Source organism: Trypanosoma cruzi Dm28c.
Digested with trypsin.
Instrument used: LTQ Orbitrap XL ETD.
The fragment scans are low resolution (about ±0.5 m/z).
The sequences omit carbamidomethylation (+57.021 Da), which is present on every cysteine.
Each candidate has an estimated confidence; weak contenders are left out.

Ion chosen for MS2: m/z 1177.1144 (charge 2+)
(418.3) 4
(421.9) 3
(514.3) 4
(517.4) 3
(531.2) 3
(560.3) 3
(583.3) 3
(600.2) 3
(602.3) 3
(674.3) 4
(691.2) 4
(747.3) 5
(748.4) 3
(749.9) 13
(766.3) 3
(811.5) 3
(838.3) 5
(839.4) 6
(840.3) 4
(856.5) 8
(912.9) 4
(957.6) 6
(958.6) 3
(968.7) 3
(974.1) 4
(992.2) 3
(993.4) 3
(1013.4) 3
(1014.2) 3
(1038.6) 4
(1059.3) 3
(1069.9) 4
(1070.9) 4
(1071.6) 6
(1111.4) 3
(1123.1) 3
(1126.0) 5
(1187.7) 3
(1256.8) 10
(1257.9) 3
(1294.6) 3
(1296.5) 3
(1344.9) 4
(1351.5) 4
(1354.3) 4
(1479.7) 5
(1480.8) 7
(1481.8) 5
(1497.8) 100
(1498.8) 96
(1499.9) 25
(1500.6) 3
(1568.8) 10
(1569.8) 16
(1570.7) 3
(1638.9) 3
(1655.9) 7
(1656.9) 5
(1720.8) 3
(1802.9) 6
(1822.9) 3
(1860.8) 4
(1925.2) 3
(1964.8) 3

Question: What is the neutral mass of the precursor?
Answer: Taking the proton mass 1.00728 off the m/z and then multiplying by 2 gives 2352.214 Da.

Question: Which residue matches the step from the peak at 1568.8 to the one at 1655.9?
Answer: With a residue mass of 87.0, serine (S) matches the gap of 87.1.

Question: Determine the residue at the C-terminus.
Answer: It is lysine (K).

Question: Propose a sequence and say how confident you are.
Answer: NYLCFSAPGSSVINQLATAVLK (secure)

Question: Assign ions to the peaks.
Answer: y5-NH3 (514.3); y5 (531.2); y6 (602.3); y15 2+ (749.9); b7-H2O (838.3); b7-NH3 (839.4); b7 (856.5); y9 (957.6); y9 isotope (958.6); b9-NH3 (993.4); y20 2+ (1038.6); y10 (1070.9); y12 (1256.8); y12 isotope (1257.9); y15-H2O (1479.7); y15-NH3 (1480.8); y15-NH3 isotope (1481.8); y15 (1497.8); y15 isotope (1498.8); y16 (1568.8); y17 (1655.9); y17 isotope (1656.9); y18 (1802.9); b17 (1822.9)

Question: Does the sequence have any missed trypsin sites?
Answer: None were missed.